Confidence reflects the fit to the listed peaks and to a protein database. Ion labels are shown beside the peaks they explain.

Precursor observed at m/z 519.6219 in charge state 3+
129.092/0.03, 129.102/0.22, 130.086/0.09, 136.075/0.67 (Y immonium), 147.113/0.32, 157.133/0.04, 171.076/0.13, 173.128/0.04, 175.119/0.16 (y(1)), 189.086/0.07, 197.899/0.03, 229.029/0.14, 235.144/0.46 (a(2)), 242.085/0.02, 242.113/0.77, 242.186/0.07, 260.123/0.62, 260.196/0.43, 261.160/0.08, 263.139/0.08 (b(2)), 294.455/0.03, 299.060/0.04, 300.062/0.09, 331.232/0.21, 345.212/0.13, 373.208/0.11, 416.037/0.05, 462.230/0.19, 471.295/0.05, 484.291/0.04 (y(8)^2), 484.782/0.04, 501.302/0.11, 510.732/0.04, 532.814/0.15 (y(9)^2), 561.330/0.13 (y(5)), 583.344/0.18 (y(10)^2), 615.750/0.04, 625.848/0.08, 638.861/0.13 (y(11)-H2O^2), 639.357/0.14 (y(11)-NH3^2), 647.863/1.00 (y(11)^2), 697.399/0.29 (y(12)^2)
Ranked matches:
* YVETPR[Methyl]VHISSVR - fairly confident
Modifications: methylation on R6
Elemental formula: C69H113N21O20
Matched intensity: 44%
Bond coverage: 7 of 12
Protein match: Neurofilament light polypeptide (NEFL, P07196)
Taxon: Homo sapiens
Observed mass: 1555.844 Da

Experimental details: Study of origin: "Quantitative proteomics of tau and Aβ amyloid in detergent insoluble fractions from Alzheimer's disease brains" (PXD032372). Taxonomy: Homo sapiens. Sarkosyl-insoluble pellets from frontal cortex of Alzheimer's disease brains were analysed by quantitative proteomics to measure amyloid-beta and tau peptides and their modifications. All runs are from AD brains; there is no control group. Recorded for this sample: material: frontal cortex; clinical group: Alzheimer's disease. Digestion was done with trypsin. The fragmentation method was HCD, and the measurements were made on Orbitrap Eclipse.